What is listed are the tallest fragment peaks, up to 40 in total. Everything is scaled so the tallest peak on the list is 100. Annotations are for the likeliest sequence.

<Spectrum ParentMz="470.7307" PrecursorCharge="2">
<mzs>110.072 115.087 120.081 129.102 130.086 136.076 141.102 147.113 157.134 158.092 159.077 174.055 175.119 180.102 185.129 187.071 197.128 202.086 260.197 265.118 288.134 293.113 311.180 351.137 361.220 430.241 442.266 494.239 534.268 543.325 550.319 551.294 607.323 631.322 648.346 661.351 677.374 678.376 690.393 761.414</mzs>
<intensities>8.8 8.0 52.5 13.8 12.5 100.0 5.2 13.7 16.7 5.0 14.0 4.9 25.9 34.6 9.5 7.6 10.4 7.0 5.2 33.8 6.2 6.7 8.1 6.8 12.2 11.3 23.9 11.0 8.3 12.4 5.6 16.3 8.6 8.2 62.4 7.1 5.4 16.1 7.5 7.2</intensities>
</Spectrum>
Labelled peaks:
m/z 175.119: y1
m/z 361.220: y3
m/z 551.294: y4
m/z 648.346: y5
m/z 293.113: b2
m/z 158.092: y1-NH3
m/z 534.268: y4-NH3
m/z 631.322: y5-NH3
m/z 265.118: a2
m/z 288.134: internal PW(kyn)
m/z 136.076: Y immonium
Best hit: YEPW(kyn)SVR [strong, 90%]
PTMs: oxidation to kynurenine on W4
Elemental formula: C43H61N11O13
Theoretical neutral mass: 939.4450 Da
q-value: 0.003
Precursor neutral mass: 939.447 Da
Order not fixed by the main ion series: Y1-E2, S5-V6

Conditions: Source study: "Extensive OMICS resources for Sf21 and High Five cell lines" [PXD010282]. Organisms in this study: Spodoptera frugiperda and Trichoplusia ni. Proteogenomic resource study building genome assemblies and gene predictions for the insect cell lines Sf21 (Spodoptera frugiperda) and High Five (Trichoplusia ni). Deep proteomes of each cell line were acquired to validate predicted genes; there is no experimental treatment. Conditions of this sample: strain: Sf21; material: cells; extract: tryptic peptides, high pH reversed-phase prefractionated; method: MaxQuant Andromeda peak list, HCD FTMS. Digest: trypsin. The peak lists were processed by MaxQuant, which moves fragments of known charge to their 1+ m/z.